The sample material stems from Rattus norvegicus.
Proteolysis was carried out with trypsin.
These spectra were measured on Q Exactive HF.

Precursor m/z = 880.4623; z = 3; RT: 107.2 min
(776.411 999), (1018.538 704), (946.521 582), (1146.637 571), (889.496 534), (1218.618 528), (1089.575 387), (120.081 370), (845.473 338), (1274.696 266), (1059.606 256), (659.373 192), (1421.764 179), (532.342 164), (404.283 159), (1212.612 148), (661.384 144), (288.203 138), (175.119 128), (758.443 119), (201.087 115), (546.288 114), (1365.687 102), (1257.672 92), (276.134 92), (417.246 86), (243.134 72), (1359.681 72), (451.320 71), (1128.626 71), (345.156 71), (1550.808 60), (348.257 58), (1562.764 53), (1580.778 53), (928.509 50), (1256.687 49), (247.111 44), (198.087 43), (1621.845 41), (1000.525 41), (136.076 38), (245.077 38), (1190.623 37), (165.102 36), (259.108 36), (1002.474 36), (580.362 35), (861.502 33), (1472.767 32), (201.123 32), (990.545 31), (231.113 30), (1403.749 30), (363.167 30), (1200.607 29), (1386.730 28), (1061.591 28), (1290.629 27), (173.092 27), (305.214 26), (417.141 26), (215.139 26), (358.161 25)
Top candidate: [TMTpro]-VQEDLEAEFQSLTSVLEELR - 99%
Molecular formula: C109[13C]7H188N26[15N]2O41
Calculated mass: 2638.3662 Da
Backbone bonds with an ion: 19 of 19
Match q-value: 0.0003
Protein: Fibronectin type III and SPRY domain-containing protein 1 (Fsd1, A0A9K3Y875)
Species: Rattus norvegicus
What each peak is:
- 120.081: imm. F
- 173.092: internal EA-28
- 175.119: y1
- 201.087: internal EA
- 201.123: internal SL
- 215.139: internal LT
- 243.134: internal LE
- 245.077: internal ED
- 276.134: internal FQ
- 288.203: y2
- 305.214: intact tag
- 345.156: internal FQS-18
- 358.161: internal EDL
- 363.167: internal FQS
- 404.283: b1
- 417.246: y3
- 532.342: b2
- 546.288: y4
- 659.373: y5
- 661.384: b3
- 758.443: y6
- 776.411: b4
- 845.473: y7
- 861.502: a5
- 889.496: b5
- 928.509: y8-18
- 946.521: y8
- 990.545: a6
- 1000.525: b6-18
- 1018.538: b6
- 1059.606: y9
- 1089.575: b7
- 1128.626: y10-18
- 1146.637: y10
- 1190.623: a8
- 1200.607: b8-18
- 1218.618: b8
- 1256.687: y11-18
- 1257.672: y11-17
- 1274.696: y11
- 1365.687: b9
- 1403.749: y12-18
- 1421.764: y12
- 1550.808: y13
- 1562.764: b11-18
- 1580.778: b11
- 1621.845: y14